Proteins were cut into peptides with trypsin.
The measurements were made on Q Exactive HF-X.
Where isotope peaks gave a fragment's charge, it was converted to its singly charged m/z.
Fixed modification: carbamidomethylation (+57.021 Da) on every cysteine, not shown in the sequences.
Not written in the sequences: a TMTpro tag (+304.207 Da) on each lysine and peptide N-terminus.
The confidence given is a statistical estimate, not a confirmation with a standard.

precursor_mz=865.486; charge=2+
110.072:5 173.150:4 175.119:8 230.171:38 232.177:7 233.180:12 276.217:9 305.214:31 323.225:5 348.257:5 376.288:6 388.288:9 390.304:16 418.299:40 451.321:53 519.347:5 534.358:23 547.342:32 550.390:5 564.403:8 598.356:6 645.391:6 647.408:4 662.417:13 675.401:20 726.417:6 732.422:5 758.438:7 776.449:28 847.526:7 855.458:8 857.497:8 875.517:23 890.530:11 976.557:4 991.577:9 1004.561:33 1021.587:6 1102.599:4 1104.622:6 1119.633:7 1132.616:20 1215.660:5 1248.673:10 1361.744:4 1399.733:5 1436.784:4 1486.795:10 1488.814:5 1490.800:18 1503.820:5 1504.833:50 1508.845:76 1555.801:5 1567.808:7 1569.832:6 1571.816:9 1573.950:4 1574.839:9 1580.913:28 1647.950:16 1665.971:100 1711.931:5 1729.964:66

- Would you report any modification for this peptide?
  Yes. Modification(s): oxidation on M8.

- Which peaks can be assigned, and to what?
  - 451.321: y1
- 598.356: y2
- 726.417: y3
- 855.458: y4
- 418.299: b1
- 547.342: b2
- 675.401: b3
- 776.449: b4
- 875.517: b5
- 1004.561: b6
- 1132.616: b7
- 534.358: y2-64
- 662.417: y3-64
- 890.530: y5-64
- 991.577: y6-64
- 1119.633: y7-64
- 1248.673: y8-64
- 758.438: b4-18
- 1215.660: b8-64
- 390.304: a1
- 519.347: a2
- 647.408: a3
- 847.526: a5
- 1104.622: a7
- 1729.964: precursor
- 305.214: cleaved tag

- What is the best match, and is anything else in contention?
  LEQTVEQM(+15.99)K
Conf.: 99%